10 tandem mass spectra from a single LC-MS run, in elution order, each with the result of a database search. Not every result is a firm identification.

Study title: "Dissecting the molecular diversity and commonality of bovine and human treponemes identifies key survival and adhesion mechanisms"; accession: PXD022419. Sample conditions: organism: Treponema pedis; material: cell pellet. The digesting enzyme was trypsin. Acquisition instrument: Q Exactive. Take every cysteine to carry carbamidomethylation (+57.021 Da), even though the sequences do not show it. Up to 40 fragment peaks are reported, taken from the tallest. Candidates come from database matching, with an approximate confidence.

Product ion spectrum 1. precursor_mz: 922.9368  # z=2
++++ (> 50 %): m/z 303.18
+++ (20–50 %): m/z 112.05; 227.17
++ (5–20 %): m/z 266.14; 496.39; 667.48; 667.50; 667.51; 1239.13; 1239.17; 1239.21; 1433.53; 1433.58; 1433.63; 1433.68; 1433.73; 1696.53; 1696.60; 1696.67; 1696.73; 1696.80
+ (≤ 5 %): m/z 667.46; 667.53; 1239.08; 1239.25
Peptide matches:
  ILANTQEDDNAIEDQR [tentative]
Peak annotations: 227.17 b(2)+ | 303.18 y(2)+ | 1433.63 y(12)+

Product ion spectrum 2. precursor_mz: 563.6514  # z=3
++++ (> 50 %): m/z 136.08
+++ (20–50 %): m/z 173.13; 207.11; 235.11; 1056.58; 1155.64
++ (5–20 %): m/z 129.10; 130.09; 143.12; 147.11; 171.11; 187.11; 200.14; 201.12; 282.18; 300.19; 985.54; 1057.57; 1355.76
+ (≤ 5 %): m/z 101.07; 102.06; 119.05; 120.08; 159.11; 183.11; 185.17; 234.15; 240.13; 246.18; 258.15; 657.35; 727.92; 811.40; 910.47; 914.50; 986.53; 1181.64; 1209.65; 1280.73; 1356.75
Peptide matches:
  YAVSIVAATRPAENVK [confident]
Molecular formula: C75H125N21O23
Theoretical neutral mass: 1687.9257 Da
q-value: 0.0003
Residues the ladder does not order: Y1-A2, S4-I5, T9-R10, P11-N14
Peak annotations: 102.06 immonium E | 129.10 y(1)-H2O+ | 130.09 y(1)-NH3+ | 136.08 immonium Y | 143.12 int. AV-CO | 147.11 y(1)+ | 159.11 int. VS-CO | 171.11 int. AV | 173.13 int. SI-CO | 183.11 int. SI-H2O | 187.11 int. VS | 201.12 int. SI | 207.11 a(2)+ | 235.11 b(2)+ | 240.13 int. AVS-H2O | 246.18 y(2)+ | 258.15 int. AVS | 282.18 int. VSI-H2O | 300.19 int. VSI | 657.35 y(6)+ | 727.92 y(14)++ | 914.50 y(8)+ | 985.54 y(9)+ | 1056.58 y(10)+ | 1155.64 y(11)+ | 1355.76 y(13)+

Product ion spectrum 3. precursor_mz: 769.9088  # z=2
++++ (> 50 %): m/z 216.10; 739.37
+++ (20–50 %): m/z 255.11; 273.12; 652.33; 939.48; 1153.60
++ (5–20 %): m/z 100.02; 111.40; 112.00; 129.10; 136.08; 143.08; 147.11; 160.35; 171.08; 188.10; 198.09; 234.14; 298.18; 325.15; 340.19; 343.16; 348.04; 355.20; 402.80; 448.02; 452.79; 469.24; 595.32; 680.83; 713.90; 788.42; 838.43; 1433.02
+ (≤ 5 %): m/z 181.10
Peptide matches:
  NTGLTLTVSGPTYSK [confident]
Molecular formula: C67H111N17O24
Theoretical neutral mass: 1537.7988 Da
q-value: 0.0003
Residues the ladder does not order: N1-T2, T5-L6, P11-Y13
Peak annotations: 129.10 y(1)-H2O+ | 136.08 immonium Y | 147.11 y(1)+ | 188.10 a(2)+ | 198.09 b(2)-H2O+ | 216.10 b(2)+ | 234.14 y(2)+ | 255.11 b(3)-H2O+ | 273.12 b(3)+ | 343.16 int. SGPT | 469.24 b(5)-H2O+ | 595.32 y(5)+ | 652.33 y(6)+ | 739.37 y(7)+ | 838.43 y(8)+ | 939.48 y(9)+ | 1153.60 y(11)+

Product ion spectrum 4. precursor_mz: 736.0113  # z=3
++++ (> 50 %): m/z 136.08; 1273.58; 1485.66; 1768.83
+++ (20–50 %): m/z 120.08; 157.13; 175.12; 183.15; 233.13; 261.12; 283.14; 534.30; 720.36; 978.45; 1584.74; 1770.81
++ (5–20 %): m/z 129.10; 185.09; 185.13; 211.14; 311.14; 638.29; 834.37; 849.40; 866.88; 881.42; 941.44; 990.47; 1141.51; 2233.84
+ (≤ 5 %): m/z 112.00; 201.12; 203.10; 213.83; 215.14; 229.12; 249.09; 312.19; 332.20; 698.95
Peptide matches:
  YPITM[Oxidation]VPDTFERDESYAR [fairly confident]
Molecular formula: C97H144N24O33S
Theoretical neutral mass: 2205.0048 Da
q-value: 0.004
Residues the ladder does not order: Y1-P2, I3-M5, P7-D8, T9-A17
Peak annotations: 120.08 immonium F | 136.08 immonium Y | 175.12 y(1)+ | 183.15 int. PI-CO | 211.14 int. PI | 215.14 int. IT | 233.13 a(2)+ | 249.09 int. TM[Oxidation] | 261.12 b(2)+ | 312.19 int. PIT | 1273.58 y(10)+ | 1485.66 y(12)+ | 1584.74 y(13)+

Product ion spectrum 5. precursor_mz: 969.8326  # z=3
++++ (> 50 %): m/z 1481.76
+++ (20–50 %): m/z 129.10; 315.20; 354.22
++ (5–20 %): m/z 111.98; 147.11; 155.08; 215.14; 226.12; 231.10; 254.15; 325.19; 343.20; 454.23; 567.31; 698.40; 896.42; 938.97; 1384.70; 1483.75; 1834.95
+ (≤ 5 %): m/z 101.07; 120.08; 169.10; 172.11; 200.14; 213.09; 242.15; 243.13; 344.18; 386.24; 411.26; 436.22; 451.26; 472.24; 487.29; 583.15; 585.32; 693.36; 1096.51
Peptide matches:
  AGLTELLEDMPGAKPPAASQNTEVTAPAK [fairly confident]
Molecular formula: C125H207N33O44S
Theoretical neutral mass: 2906.4695 Da
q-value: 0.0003
Residues the ladder does not order: A1-L3, E8-M10, P11-K14, P16-V24, P27-A28
Peak annotations: 101.07 a(2)+ | 129.10 y(1)-H2O+ | 147.11 y(1)+ | 155.08 int. PG | 169.10 int. PA | 200.14 y(2)-H2O+ | 213.09 int. TE-H2O | 215.14 int. LT | 226.12 int. PGA | 231.10 int. TE | 242.15 b(3)+ | 243.13 int. EL | 315.20 y(3)+ | 325.19 b(4)-H2O+ | 343.20 b(4)+ | 344.18 int. LTE | 354.22 int. PGAK | 386.24 y(4)+ | 454.23 b(5)-H2O+ | 472.24 b(5)+ | 487.29 y(5)+ | 567.31 b(6)-H2O+ | 585.32 b(6)+ | 698.40 b(7)+ | 1384.70 y(14)+ | 1481.76 y(15)+ | 1834.95 y(19)+

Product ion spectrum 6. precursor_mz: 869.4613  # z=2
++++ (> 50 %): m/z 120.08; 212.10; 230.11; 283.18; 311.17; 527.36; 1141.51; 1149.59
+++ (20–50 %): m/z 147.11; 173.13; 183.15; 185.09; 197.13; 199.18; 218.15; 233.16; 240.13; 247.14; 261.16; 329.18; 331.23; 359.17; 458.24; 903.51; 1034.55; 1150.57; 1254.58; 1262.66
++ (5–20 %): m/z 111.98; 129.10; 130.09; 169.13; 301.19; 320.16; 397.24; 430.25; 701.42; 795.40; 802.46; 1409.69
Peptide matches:
  AGTVFIDMTTSSPVLAK [confident]
Molecular formula: C77H128N18O25S
Theoretical neutral mass: 1736.9019 Da
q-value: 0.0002
Residues the ladder does not order: A1-T3, P13-V14
Peak annotations: 120.08 immonium F | 129.10 y(1)-H2O+ | 130.09 y(1)-NH3+ | 147.11 y(1)+ | 169.13 int. PV-CO | 185.09 int. SP | 197.13 int. PV | 212.10 b(3)-H2O+ | 218.15 y(2)+ | 230.11 b(3)+ | 233.16 int. FI-CO | 247.14 int. VF | 261.16 int. FI | 301.19 a(4)+ | 311.17 b(4)-H2O+ | 329.18 b(4)+ | 331.23 y(3)+ | 397.24 int. SPVL | 458.24 b(5)-H2O+ | 527.36 y(5)+ | 701.42 y(7)+ | 802.46 y(8)+ | 903.51 y(9)+ | 1034.55 y(10)+ | 1149.59 y(11)+ | 1262.66 y(12)+

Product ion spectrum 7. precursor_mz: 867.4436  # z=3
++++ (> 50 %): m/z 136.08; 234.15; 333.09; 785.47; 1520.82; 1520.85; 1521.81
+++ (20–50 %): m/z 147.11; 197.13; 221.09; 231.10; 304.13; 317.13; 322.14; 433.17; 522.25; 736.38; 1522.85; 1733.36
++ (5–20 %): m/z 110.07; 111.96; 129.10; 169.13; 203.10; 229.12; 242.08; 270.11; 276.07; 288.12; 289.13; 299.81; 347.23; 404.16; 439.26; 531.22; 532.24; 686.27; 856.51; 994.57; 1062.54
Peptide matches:
  YGTEVVDCGVPVLSMHAPVEIISK [fairly confident]
Molecular formula: C115H186N28O36S2
Theoretical neutral mass: 2599.3026 Da
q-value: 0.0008
Residues the ladder does not order: Y1-G2, E4-V10, P11-H16, P18-I21
Peak annotations: 110.07 immonium H | 129.10 y(1)-H2O+ | 136.08 immonium Y | 147.11 y(1)+ | 169.13 int. VP-CO | 197.13 int. VP | 203.10 int. TE-CO | 221.09 b(2)+ | 229.12 int. EV | 231.10 int. TE | 234.15 y(2)+ | 270.11 int. GTE-H2O | 276.07 int. DC | 288.12 int. GTE | 304.13 b(3)-H2O+ | 317.13 int. CGV | 322.14 b(3)+ | 333.09 int. DCG | 347.23 y(3)+ | 433.17 b(4)-H2O+ | 439.26 int. PVEI | 532.24 b(5)-H2O+ | 785.47 y(7)+ | 856.51 y(8)+ | 1520.85 y(14)+

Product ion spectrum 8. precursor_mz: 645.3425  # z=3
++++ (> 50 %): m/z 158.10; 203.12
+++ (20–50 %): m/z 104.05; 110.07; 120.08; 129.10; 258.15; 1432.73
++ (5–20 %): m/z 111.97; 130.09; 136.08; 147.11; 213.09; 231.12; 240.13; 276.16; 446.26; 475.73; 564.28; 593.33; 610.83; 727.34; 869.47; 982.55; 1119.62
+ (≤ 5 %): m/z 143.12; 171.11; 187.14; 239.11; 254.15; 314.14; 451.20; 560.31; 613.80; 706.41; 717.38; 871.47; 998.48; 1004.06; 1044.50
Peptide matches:
  MVGTLPDTHLYIFGIEK [confident]
Molecular formula: C90H140N20O25S
Theoretical neutral mass: 1933.0019 Da
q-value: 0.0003
Residues the ladder does not order: M1-V2, G3-L5, P6-D7, G14-I15
Peak annotations: 104.05 immonium M | 110.07 immonium H | 120.08 immonium F | 129.10 y(1)-H2O+ | 130.09 y(1)-NH3+ | 136.08 immonium Y | 143.12 int. GI-CO | 147.11 y(1)+ | 171.11 int. GI | 203.12 a(2)+ | 213.09 int. PD | 231.12 b(2)+ | 239.11 int. TH | 258.15 y(2)-H2O+ | 276.16 y(2)+ | 314.14 int. PDT | 446.26 y(4)+ | 560.31 y(9)++ | 564.28 int. PDTHL | 593.33 y(5)+ | 610.83 y(10)++ | 706.41 y(6)+ | 727.34 int. PDTHLY | 869.47 y(7)+ | 982.55 y(8)+ | 1119.62 y(9)+ | 1432.73 y(12)+

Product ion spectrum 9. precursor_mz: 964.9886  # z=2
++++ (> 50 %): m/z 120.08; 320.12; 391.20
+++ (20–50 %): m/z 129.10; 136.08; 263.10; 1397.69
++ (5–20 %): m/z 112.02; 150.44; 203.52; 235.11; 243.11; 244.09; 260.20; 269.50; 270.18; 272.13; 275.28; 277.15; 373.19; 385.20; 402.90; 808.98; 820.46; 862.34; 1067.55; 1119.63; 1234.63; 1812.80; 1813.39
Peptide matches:
  FDGVLYADDIGFNEIIK [fairly confident]
Molecular formula: C90H133N19O28
Theoretical neutral mass: 1927.9567 Da
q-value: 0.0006
Residues the ladder does not order: F1-D2, V4-L5, A7-I10, G11-I15, I16-K17
Peak annotations: 120.08 immonium F | 129.10 y(1)-H2O+ | 136.08 immonium Y | 235.11 a(2)+ | 244.09 int. NE | 260.20 y(2)+ | 263.10 b(2)+ | 270.18 int. GVL | 272.13 int. DGV | 277.15 int. LY | 320.12 b(3)+ | 820.46 y(7)+ | 1234.63 y(11)+ | 1397.69 y(12)+

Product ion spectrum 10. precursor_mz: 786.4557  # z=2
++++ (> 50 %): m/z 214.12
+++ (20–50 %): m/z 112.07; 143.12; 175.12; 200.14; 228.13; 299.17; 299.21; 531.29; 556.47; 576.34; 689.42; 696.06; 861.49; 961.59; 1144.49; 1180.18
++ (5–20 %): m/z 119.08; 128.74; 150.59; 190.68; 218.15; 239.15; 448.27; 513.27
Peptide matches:
  VGGLADVVTALSSALAK [fairly confident]
Molecular formula: C69H122N18O23
Theoretical neutral mass: 1570.8930 Da
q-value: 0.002
Residues the ladder does not order: V1-G3, L4-D6, T9-A10, S12-L15, A16-K17
Peak annotations: 200.14 y(2)-H2O+ | 214.12 b(3)+ | 218.15 y(2)+ | 228.13 int. GGL | 299.17 int. GGLA | 513.27 b(6)+ | 576.34 y(6)+ | 689.42 y(7)+ | 861.49 y(9)+